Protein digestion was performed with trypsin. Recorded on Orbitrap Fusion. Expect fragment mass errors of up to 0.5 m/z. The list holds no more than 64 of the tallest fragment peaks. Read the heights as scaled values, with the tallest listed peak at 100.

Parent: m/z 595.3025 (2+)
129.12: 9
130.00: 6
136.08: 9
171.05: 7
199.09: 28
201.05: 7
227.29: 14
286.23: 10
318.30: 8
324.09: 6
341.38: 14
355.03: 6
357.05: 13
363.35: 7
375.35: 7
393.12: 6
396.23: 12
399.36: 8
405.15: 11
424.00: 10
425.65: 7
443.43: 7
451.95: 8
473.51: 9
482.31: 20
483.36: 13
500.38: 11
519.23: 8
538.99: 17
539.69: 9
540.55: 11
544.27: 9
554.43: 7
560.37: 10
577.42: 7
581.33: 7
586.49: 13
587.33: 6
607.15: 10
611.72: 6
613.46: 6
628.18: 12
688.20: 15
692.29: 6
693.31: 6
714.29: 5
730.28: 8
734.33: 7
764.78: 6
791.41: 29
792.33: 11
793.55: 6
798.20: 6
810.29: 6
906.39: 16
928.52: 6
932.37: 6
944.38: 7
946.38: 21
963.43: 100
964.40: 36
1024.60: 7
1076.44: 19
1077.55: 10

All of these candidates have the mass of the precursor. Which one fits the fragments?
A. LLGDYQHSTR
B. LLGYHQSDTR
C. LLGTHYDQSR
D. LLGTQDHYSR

Chosen: A (LLGDYQHSTR). b and y ions matched: 12 for A, 7 for B, 7 for C and 9 for D.

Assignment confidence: 99%
Peak annotations:
  963.43 y8
  964.40 y8 M+1
  791.41 y6
  199.09 a2
  946.38 y8-NH3
  482.31 y8^2 or y4-H2O
  1076.44 y9
  538.99 y9^2
  906.39 y7
  227.29 b2
  586.49 p-H2O^2
  628.18 y5
  396.23 y6^2
  792.33 y6 M+1
  500.38 y4
  1077.55 y9 M+1
  136.08 immonium Y
  544.27 b5-H2O
  399.36 b4
  363.35 y3
  810.29 b7-NH3